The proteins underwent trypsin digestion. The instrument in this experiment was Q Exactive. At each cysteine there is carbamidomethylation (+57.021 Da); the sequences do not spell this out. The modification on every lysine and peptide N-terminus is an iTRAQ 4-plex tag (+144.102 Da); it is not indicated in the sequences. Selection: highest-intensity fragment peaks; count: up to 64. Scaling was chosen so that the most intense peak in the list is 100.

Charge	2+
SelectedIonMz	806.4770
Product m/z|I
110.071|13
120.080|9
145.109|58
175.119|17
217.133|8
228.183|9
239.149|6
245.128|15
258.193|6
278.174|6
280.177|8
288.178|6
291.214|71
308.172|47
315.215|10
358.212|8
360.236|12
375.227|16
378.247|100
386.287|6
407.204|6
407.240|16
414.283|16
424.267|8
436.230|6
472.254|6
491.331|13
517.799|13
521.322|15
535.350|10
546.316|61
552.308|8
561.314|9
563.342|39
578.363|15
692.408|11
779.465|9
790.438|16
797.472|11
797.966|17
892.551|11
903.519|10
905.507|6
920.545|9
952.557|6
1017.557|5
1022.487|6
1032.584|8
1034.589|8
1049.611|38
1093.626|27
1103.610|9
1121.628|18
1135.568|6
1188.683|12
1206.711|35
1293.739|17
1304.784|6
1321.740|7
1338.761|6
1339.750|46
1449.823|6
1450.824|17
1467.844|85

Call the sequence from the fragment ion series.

The neutral mass of the precursor (m/z 806.4770, 2+) is 1610.939 Da.

y ladder, read from the C-terminal end, beginning with water plus a proton (19.018):
y1 291.214: +272.196 = K(+144.10)
y2 378.247: +87.033 = S
y3 491.331: +113.084 = L/I
y4 578.363: +87.032 = S
y5 692.408: +114.045 = N
y7 952.557: +260.149 = a gap that fits F + L/I (order open)
y8 1049.611: +97.054 = P
y10 1304.784: +255.173 = a gap that fits R + V (order open)
Beyond the last y ion, up to the whole peptide (MH+): 307.16 = Y with the terminal +144.10

In the b series, reading runs from the N-terminus and begins at a proton (1.007):
b1 308.172: +307.165 = Y with the terminal +144.10
b2 407.240: +99.068 = V
b3 563.342: +156.102 = R
b(n) 920.545: +357.203 = residues not identified by this step
b(n) 1034.589: +114.044 = N
b(n) 1121.628: +87.039 = S
b(n) 1321.740: +200.112 = a gap that fits L/I + S, or T + V (order open)
Last b ion to MH+ minus water: 272.20 = K(+144.10)

Partial sequence: YVRP<260.149>NSLSK. Leu and Ile weigh the same, so both are written L.

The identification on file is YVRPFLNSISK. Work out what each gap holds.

260.149 Da is FL, whose residues add up to 260.152.
Peptide mass: 1610.939 Da (calculated).

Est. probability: 0.99
Peak identities: y2 (378.247) | y1 (291.214) | b3-NH3 (546.316) | intact tag (145.109) | b1 (308.172) | b3 (563.342) | y8 (1049.611) | a8 (1093.626) | b8 (1121.628) | a10 (1293.739) | parent-NH3++ (797.966) | b2 (407.240) | b5-NH3 (790.438) | y4 (578.363) | PF internal (245.128) | y3 (491.331) | b7++ (517.799) | y2-H2O (360.236) | y9-NH3 (1188.683) | parent-H2O++ (797.472) | a6 (892.551) | y5 (692.408) | a3 (535.350) | b6-NH3 (903.519) | b8++ (561.314) | b8-H2O (1103.610) | immonium F (120.080) | b6 (920.545) | PFL internal (358.212) | b7 (1034.589) | PF-CO internal (217.133) | a1 (280.177) | b8-H2O++ (552.308) | y8-NH3 (1032.584) | b10 (1321.740) | PFLN internal (472.254) | y7 (952.557) | y10 (1304.784) | b7-NH3 (1017.557)